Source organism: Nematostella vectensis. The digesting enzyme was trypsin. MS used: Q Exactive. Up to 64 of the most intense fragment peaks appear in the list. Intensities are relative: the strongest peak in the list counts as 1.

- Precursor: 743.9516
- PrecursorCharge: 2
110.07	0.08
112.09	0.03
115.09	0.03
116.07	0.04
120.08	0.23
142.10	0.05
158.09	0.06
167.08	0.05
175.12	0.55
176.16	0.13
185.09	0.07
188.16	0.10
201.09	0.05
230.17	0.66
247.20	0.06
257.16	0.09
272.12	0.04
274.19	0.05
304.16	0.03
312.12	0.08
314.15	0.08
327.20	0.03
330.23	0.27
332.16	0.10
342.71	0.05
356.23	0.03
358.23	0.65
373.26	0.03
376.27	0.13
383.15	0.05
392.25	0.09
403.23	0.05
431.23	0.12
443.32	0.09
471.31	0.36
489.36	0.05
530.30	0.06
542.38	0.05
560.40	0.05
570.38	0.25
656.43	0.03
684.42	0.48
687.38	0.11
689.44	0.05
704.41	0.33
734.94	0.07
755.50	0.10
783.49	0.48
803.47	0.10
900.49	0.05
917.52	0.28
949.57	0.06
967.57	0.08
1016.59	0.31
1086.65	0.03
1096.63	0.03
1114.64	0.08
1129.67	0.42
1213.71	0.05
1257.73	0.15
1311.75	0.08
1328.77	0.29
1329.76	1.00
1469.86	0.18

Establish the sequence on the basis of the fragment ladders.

The precursor at m/z 743.9516 with charge 2+ has a neutral mass of 1485.889 Da.

y series, reading in from the C-terminus, initial value water plus a proton (19.018):
y1 175.12: +156.10 = R
y2 274.19: +99.07 = V
y3 373.26: +99.07 = V
y(n) 704.41: +331.15 = unidentified residues
y(n) 803.47: +99.06 = V
y(n) 917.52: +114.05 = N
y(n) 1016.59: +99.07 = V
y(n) 1129.67: +113.08 = L/I
Step from the last y ion to MH+: 357.23 = Q with the terminal +229.16

Reading the b ions from the N-terminus, with a proton (1.007) as the start:
b1 358.23: +357.22 = Q with the terminal +229.16
b2 471.31: +113.08 = L/I
b3 570.38: +99.07 = V
b4 684.42: +114.04 = N
b5 783.49: +99.07 = V
b7 967.57: +184.08 = a mass that would fit P + S
b8 1114.64: +147.07 = F
b9 1213.71: +99.07 = V
Step from the last b ion to MH+ less water: 255.18 = a mass that would fit R + V

Reading, N- to C-terminus: [TMT6plex]-QLVNV[184.08 Da]FVVR (unresolved stretches are given as masses). Read L as L or I.

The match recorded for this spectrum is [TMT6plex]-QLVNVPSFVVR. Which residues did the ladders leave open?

Gap 184.08 -> PS (184.085)
Its calculated mass is 1485.887 Da, and the precursor gives 1485.889.

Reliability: 99%
Interpreted peaks: Imm-R-NH3 = 112.09 | Imm-F = 120.08 | y1-NH3 = 158.09 | int PS-H2O = 167.08 | y1 = 175.12 | int PS = 185.09 | tag ion = 230.17 | y2-NH3 = 257.16 | y2 = 274.19 | int PSF-H2O = 314.15 | int LVN = 327.20 | a1 = 330.23 | int PSF = 332.16 | y3-NH3 = 356.23 | b1 = 358.23 | y3 = 373.26 | int VPSF = 431.23 | a2 = 443.32 | b2 = 471.31 | int PSFVV = 530.30 | a3 = 542.38 | b3 = 570.38 | a4 = 656.43 | b4 = 684.42 | y6-NH3 = 687.38 | y6 = 704.41 | prec-H2O++ = 734.94 | a5 = 755.50 | b5 = 783.49 | y7 = 803.47 | y8-NH3 = 900.49 | y8 = 917.52 | b7-H2O = 949.57 | b7 = 967.57 | y9 = 1016.59 | a8 = 1086.65 | b8-H2O = 1096.63 | b8 = 1114.64 | y10 = 1129.67 | b9 = 1213.71